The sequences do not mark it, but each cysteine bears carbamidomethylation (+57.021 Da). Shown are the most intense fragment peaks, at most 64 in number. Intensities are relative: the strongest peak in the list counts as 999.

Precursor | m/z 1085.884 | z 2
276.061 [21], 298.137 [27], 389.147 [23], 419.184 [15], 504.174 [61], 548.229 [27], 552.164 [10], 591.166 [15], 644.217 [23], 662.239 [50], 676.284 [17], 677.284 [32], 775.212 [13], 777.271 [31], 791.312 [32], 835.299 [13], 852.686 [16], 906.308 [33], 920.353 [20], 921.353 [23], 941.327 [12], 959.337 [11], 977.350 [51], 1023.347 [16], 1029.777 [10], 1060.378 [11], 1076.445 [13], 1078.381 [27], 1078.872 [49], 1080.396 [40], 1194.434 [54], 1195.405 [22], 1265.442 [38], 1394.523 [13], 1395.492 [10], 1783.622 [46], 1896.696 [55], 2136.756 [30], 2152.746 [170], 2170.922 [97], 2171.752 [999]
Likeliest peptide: DCLDGTDEANCEDQEEDR
Chance of being right: 0.99
Lower-ranked matches: none
Chemical formula: C80H123N25O42S2; Calculated mass: 2169.7699 Da; Share of listed intensity explained: 25%; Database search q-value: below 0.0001; Protein: Very low-density lipoprotein receptor-like (lrp13, A0A8C9ZWA4); Residues: 133-150; Observed mass: 2169.753 Da; Residues whose order the peaks leave open: D1-C2, G5-T6, E16-R18
Ions assigned: 276.061 [b2]; 389.147 [b3]; 419.184 [y3]; 504.174 [b4]; 548.229 [y4]; 662.239 [b6]; 676.284 [y5]; 777.271 [b7]; 791.312 [y6]; 906.308 [b8]; 920.353 [y7]; 921.353 [y7 M+1]; 959.337 [b9-H2O]; 977.350 [b9]; 1080.396 [y8]; 1194.434 [y9]; 1265.442 [y10]; 1394.523 [y11]

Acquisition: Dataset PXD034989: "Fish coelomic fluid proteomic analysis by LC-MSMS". Protease: trypsin. Spectra were acquired on timsTOF Pro.